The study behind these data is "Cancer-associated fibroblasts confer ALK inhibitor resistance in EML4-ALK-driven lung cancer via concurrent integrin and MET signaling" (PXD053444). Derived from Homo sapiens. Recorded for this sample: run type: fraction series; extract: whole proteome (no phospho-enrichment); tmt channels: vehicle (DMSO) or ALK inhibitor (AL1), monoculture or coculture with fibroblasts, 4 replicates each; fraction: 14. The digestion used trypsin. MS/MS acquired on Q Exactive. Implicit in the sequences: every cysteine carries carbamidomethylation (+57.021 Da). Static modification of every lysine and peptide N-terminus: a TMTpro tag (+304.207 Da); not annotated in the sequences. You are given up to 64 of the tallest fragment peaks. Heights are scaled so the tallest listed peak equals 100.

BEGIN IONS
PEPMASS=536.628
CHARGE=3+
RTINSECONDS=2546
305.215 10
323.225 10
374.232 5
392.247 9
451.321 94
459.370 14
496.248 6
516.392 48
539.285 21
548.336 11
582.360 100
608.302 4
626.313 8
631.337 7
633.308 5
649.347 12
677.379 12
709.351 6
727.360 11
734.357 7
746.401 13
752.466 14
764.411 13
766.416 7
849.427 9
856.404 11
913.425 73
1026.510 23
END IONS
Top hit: SM(ox)STEGLMK
Certainty: high
Modifications: oxidation on M2
Calculated monoisotopic mass: 1606.8556 Da
Share of listed intensity explained: 70%
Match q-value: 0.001
Protein match: Citrate synthase, mitochondrial (CS, O75390)
Protein positions: 451-459
Organism: Homo sapiens
Explained peaks:
* 305.215 = tag ion
* 392.247 = b1
* 451.321 = y1
* 539.285 = b2
* 582.360 = y2
* 608.302 = b3-H2O
* 626.313 = b3
* 709.351 = b4-H2O
* 727.360 = b4
* 752.466 = y4
* 849.427 = b6-CH4SO
* 856.404 = b5
* 913.425 = b6
* 1026.510 = b7